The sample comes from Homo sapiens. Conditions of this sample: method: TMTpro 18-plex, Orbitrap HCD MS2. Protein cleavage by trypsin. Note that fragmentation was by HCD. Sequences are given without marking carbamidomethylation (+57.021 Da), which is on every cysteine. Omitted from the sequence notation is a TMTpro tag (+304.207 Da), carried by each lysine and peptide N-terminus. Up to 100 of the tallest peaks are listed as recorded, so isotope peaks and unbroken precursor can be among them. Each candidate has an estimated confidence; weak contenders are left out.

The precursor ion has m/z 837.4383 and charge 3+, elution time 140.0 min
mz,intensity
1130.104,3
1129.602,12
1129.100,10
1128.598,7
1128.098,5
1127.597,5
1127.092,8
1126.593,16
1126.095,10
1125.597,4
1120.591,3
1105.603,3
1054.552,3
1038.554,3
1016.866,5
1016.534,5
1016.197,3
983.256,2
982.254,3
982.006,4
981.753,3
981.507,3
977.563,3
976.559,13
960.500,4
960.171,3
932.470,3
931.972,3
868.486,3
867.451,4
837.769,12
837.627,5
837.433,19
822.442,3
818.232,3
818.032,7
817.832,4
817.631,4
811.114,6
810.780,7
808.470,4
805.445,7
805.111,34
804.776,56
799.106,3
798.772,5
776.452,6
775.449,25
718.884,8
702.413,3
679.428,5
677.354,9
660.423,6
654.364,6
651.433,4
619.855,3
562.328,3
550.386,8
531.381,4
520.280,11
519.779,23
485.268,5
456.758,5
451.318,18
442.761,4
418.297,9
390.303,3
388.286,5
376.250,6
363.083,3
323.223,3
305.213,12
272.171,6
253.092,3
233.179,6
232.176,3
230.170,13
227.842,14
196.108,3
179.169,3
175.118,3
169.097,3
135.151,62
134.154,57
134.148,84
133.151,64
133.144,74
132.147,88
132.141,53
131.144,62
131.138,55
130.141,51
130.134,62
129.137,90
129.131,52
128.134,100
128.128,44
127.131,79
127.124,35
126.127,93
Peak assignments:
| m/z | ion |
|---|---|
| 128.13 | tag reporter |
| 126.13 | tag reporter |
| 129.14 | tag reporter |
| 132.15 | tag reporter |
| 134.15 | tag reporter |
| 127.13 | tag reporter |
| 133.14 | tag reporter |
| 133.15 | tag reporter |
| 130.13 | tag reporter |
| 135.15 | tag reporter |
| 131.14 | tag reporter |
| 134.15 | tag reporter |
| 804.78 | parent-H3PO4(3+) |
| 131.14 | tag reporter |
| 132.14 | tag reporter |
| 129.13 | tag reporter |
| 130.14 | tag reporter |
| 128.13 | tag reporter |
| 127.12 | tag reporter |
| 805.11 | parent-H3PO4(3+) M+1 |
| 837.43 | parent(3+) |
| 451.32 | y1 |
| 976.56 | y6 |
| 305.21 | tag ion |
| 837.77 | parent(3+) M+1 |
| 677.35 | b3 |
| 718.88 | b7-H3PO4(2+) |
| 550.39 | y2 |
| 805.45 | parent-H3PO4(3+) M+2 |
| 376.25 | b1 |
| 654.36 | b6-H3PO4(2+) |
| 679.43 | y3 |
| 982.01 | b12-H3PO4(2+) M+1 |
| 867.45 | b10-H3PO4(2+) |
| 808.47 | y4 |
| 619.86 | b5(2+) |
| 931.97 | b11-H3PO4(2+) |
| 868.49 | y10-H3PO4(2+) |
| 981.51 | b12-H3PO4(2+) |
| 1105.60 | y7 |
| 562.33 | b2 |
| 977.56 | y6 M+1 |
| 932.47 | b11-H3PO4(2+) M+1 |
Rank 1: AWDKES[Phospho]EPAEEVK
Match probability: 99%
Calculated monoisotopic mass: 2509.2923 Da; Error: +0.3 ppm; Matched intensity: 81%; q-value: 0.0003; From protein: DNA polymerase alpha catalytic subunit (POLA1, P09884); Location: 272-284; Species: Homo sapiens; Measured neutral mass: 2509.293 Da; Order taken from the database: K4-E5, P8-A9